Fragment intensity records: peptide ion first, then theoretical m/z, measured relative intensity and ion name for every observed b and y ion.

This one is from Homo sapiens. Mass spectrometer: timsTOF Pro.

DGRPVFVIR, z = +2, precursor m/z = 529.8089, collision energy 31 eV
884.499 [32.6] b8, 771.415 [58.0] b7, 730.461 [100.0] y6, 672.346 [36.5] b6, 633.408 [7.2] y5
534.340 [69.6] y4, 525.278 [24.9] b5, 387.271 [34.8] y3, 329.157 [56.3] b3, 288.203 [30.4] y2

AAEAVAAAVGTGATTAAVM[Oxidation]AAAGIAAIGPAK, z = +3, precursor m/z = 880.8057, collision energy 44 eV
1600.873 [4.3] y18, 1499.825 [7.8] y17, 1483.775 [4.3] b18, 1398.777 [4.5] y16, 1384.707 [6.8] b17
1327.740 [12.3] y15, 1256.703 [6.4] y14, 1242.632 [4.5] b15, 1157.635 [23.4] y13, 1141.585 [1.6] b14
1064.575 [7.5] y25²⁺, 1040.537 [6.1] b13, 1029.057 [8.6] y24²⁺, 1010.599 [36.5] y12, 993.538 [10.2] y23²⁺
944.004 [1.6] y22²⁺, 939.562 [31.5] y11, 915.493 [11.9] y21²⁺, 912.479 [8.6] b11, 868.525 [47.3] y10
864.969 [8.0] y20²⁺, 811.431 [19.1] b10, 800.940 [5.3] y18²⁺, 797.488 [40.0] y9, 754.409 [41.4] b9
750.416 [7.8] y17²⁺, 740.466 [27.4] y8, 655.341 [100.0] b8, 628.855 [13.2] y14²⁺, 627.382 [50.0] y7
584.304 [74.5] b7, 579.321 [12.3] y13²⁺, 556.345 [40.5] y6, 513.267 [68.2] b6, 485.308 [31.7] y5
470.285 [10.0] y11²⁺, 442.230 [68.7] b5, 372.224 [79.8] y4, 343.161 [68.3] b4, 315.203 [11.5] y3
272.124 [50.6] b3, 243.158 [10.5] y5²⁺

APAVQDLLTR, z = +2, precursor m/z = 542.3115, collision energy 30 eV
1012.579 [14.7] y9, 915.526 [55.0] y8, 909.504 [22.9] b9, 844.489 [91.3] y7, 745.420 [100.0] y6
617.362 [55.0] y5, 582.288 [27.5] b6, 502.335 [68.4] y4, 467.261 [41.3] b5, 389.251 [11.5] y3
339.203 [22.5] b4, 276.167 [22.5] y2, 240.134 [37.6] b3